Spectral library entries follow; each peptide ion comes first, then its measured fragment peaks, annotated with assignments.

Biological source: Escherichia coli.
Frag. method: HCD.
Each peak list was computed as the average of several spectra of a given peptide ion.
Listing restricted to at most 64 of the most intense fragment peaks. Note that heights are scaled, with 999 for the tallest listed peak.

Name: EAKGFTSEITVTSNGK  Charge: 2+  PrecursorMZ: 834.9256
120.082 110 imm(F)
129.103 613 y1-H2O
130.087 39 y1-NH3
136.077 74
147.114 89 y1
175.120 72
200.141 43 int(AK)
204.136 62 y2
242.151 103
248.162 99
262.120 70
314.173 33
318.180 58 y3
368.196 50 b4-H2O
386.206 50 b4
405.212 88 y4
487.269 39
505.280 39 a5
506.261 174 y5
515.264 52 b5-H2O
533.278 69 b5
605.331 60 y6
706.376 116 y7
713.851 62
734.890 208 y14^2+
743.408 41
761.382 42
769.385 96
770.430 999
778.386 67
816.912 68
817.412 113
819.456 68 y8
822.478 126
825.405 90
825.923 335 prec-H2O^2+
948.507 44 y9
953.970 79
963.489 52 b9
1004.494 114
1024.851 125
1025.183 114
1025.516 75
1035.539 112 y10
1125.537 45
1136.585 168 y11
1226.592 69
1283.661 58 y12
1340.680 193 y13
1427.687 70
Probability correct: 99%

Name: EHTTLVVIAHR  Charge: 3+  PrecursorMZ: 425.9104
101.071 58
104.053 56
110.072 496 imm(H)
115.087 75
120.081 93
124.468 72
124.485 75
124.496 122
124.505 131
124.514 138
124.525 140
124.536 169
124.545 78
124.552 73
124.561 95
129.102 218
130.086 116
136.076 136
141.066 56
143.118 542
147.113 203
158.092 79 y1-NH3
159.113 119
166.061 71
171.113 129
175.119 652 y1
183.149 61
185.092 84
185.165 169
201.123 72
209.103 109 int(AH)
213.087 142
216.098 57
221.103 128
239.114 180 a2
249.098 160 b2-H2O
251.150 131
260.197 243
267.108 254 b2
295.151 85 y2-NH3
301.782 167
312.178 220 y2
350.145 103 b3-H2O
359.203 60
366.188 74 y3-NH3
368.156 73 b3
383.214 999 y3
407.240 83
433.182 206
451.193 240 b4-H2O
469.203 116 b4
479.272 56 y4-NH3
496.298 998 y4
536.282 74
546.266 154
554.293 70 a5
564.277 336 b5-H2O
582.288 317 b5
595.367 572 y5
635.346 81
663.349 191 b6-H2O
681.357 257 b6
694.435 83 y6
752.357 87
Probability correct: 99%

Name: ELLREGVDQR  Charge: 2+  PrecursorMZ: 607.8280
84.045 41 imm(E-H2O)
84.082 133
86.097 222 imm(L/I)
101.072 61 imm(Q)
102.055 34 a1
110.072 111
112.087 35 imm(R-NH3)
115.087 31
116.071 27
129.103 295
130.087 86
136.076 54
147.113 171
169.134 53
175.119 101 y1
183.149 36
185.092 28
197.128 28
200.139 89
215.139 82 a2
217.118 235
226.119 31
228.133 45
235.120 48
243.134 38 b2
244.130 60
258.150 43
262.140 57
266.125 32
278.151 43
285.167 114 y2-H2O
292.103 27
296.162 27
303.178 999 y2
303.212 50
314.172 441
319.161 60
363.177 62
420.210 49
507.243 68
515.294 29
543.311 55 y9^2+
573.317 52
574.299 48 y5
594.376 47
598.352 31
598.826 142 prec-H2O^2+
599.321 110 prec-NH3^2+
599.813 28 prec-NH3^2+ M+1
672.288 61
679.462 34
700.359 39
703.337 36 y6
707.457 75
794.491 30
798.426 37
840.497 27
882.419 51
894.471 52 b8-H2O
895.520 28
912.479 673 b8
929.531 49
952.561 27
1067.590 83 y9-H2O
Probability correct: 99%

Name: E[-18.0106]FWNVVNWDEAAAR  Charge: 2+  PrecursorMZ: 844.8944
120.081 100 imm(F)
129.103 57
130.065 82
132.081 22
136.076 67
143.118 26
147.113 55
157.134 40
158.093 23 y1-NH3
159.092 537 imm(W)
169.098 31
169.134 25
171.113 32
173.129 27
175.119 185 y1
183.150 32
185.129 35
185.165 23
186.124 104
187.087 130
197.129 34
199.181 26
201.124 43
211.145 30
213.088 27
215.140 58
217.135 72
228.134 36
243.134 37
245.130 172
246.156 82 y2
256.108 28
273.135 41
284.102 146
302.135 47
317.193 69 y3
338.150 34
355.176 103
388.231 122 y4
397.151 58
417.192 77 a3
445.187 288 b3
454.246 45
514.209 198
517.274 233 y5
531.235 85 a4
532.232 25 a4 M+1
559.230 347 b4
613.278 112
630.304 91 a5
632.300 206 y6
658.299 545 b5
712.347 48
740.341 23 b6-NH3
818.380 241 y7
836.382 36 prec-NH3^2+
915.393 99 y8-NH3
932.423 798 y8
1014.467 68 y9-NH3
1031.491 999 y9
1041.478 42
1042.468 47
1130.560 144 y10
1244.605 69 y11
Probability correct: 99%

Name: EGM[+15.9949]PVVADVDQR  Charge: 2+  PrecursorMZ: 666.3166
120.081 68
129.102 430
130.087 262
134.994 243
141.066 102
147.113 621
158.092 66 y1-NH3
169.061 141 b2-H2O
169.134 281
175.119 118 y1
178.053 109
186.088 921
187.072 73 b2
197.129 174
210.025 99
240.133 69
242.187 87
258.109 78
260.197 531
270.109 79 b3-CH4SO
285.156 92
303.178 366 y2
303.439 234
316.096 388 b3-H2O
334.106 241 b3
353.181 206
354.168 84
390.077 92
408.089 128
424.219 63
425.206 75
444.318 128
466.255 70
482.224 318
484.222 155
499.766 153 y9^2+
512.216 74 b5-H2O
517.271 124 y4
523.766 128
573.302 256
595.315 74
602.288 286
630.325 142
632.301 123 y5
634.317 98 prec-CH4SO^2+
648.326 129
649.260 77
657.339 213
657.830 121
670.376 63
688.381 146
703.338 434 y6
802.404 440 y7
816.476 129
886.417 70
887.380 119
901.462 81 y8
931.500 148
958.413 196
998.525 999 y9
1028.510 78
1046.532 407
1071.494 195
1145.598 134
Probability correct: 99%